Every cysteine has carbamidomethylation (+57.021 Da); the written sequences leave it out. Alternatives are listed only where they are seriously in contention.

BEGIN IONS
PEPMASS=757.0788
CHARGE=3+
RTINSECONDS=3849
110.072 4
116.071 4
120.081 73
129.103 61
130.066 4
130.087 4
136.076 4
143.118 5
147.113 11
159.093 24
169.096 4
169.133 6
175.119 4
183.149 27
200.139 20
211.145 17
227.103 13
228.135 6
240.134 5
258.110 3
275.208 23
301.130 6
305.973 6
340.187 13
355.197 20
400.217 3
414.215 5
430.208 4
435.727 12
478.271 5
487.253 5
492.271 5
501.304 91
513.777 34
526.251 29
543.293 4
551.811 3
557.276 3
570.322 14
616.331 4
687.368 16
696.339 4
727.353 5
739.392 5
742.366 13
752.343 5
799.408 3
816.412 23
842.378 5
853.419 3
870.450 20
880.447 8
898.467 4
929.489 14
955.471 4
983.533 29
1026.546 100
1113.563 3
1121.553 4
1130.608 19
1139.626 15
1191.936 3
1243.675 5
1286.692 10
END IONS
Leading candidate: AKAEGLWNLFLPLEADPEKK
Chance of being right: 99%
PTMs: none; Precursor error: -0.4 ppm; Matched intensity: 86%; Bonds covered: 14 of 19; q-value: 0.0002; From protein: Acyl-CoA dehydrogenase family member 10 (ACAD10, Q6JQN1); Protein positions: 708-727; Stretches of unproven order: A1-K2, A3-E4, G5-L6, W7-N8, P17-E18
What each peak is: F immonium 120.081, y1-H2O 129.103, y1-NH3 130.087, y1 147.113, W immonium 159.093, LP-CO internal 183.149, b2 200.139, LP internal 211.145, PE internal 227.103, NL internal 228.135, AEG internal 258.110, y2 275.208, WN internal 301.130, PLE internal 340.187, PEK internal 355.197, b4 400.217, LWN internal 414.215, b8(2+) 435.727, b9(2+) 492.271, y4 501.304, y9(2+) 513.777, PLEAD internal 526.251, b6 570.322, y5 616.331, y6 687.368, y7 816.412, b8-NH3 853.419, b8 870.450, y8 929.489, b9 983.533, y9 1026.546, b10-NH3 1113.563, b10 1130.608, y10 1139.626, b11 1243.675, y11 1286.692

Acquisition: Species: Homo sapiens. Experimental condition: run type: fraction series; material: kidney cortex biopsy, pooled; fraction: gel slice 14. Enzymatic digestion was performed using trypsin. The instrument in this experiment was Q Exactive HF.